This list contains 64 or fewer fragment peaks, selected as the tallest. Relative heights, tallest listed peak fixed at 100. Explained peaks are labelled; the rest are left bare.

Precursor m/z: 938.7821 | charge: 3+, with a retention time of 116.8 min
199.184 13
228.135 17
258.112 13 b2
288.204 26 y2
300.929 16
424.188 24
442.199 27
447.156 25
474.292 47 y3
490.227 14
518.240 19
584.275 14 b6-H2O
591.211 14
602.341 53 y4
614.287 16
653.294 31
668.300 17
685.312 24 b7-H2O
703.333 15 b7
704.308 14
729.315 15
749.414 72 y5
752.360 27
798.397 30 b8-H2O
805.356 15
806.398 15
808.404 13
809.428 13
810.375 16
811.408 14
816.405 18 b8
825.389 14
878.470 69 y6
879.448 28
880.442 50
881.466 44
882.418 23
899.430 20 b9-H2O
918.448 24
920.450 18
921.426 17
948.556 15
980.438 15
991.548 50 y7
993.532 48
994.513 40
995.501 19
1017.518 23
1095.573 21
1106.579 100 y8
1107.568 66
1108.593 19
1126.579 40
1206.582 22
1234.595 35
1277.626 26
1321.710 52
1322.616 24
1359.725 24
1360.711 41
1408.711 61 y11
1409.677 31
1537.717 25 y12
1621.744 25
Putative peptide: QEGSSLTLTC[+57.0215]EAESSQDLEFQWLR (90%)
Formula: C119H184N32O45S
Monoisotopic mass: 2813.2814 Da
Precursor error: +15.3 ppm
Share of listed intensity explained: 35%
Cleavages seen: 12 of 23
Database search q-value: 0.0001
Species: Homo sapiens
Measured neutral mass: 2813.324 Da
Residues the ladder does not order: Q1-E2, G3-T7, T9-A12, S14-Q16, L23-R24

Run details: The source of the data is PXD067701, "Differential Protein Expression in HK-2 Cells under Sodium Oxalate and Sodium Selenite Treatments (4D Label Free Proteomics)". Organism of origin: Homo sapiens. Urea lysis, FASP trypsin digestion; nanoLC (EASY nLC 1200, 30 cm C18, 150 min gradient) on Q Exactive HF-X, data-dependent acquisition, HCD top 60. Experimental condition: strain: HK-2; material: cells. Digestion was done with trypsin. Fragmented by HCD.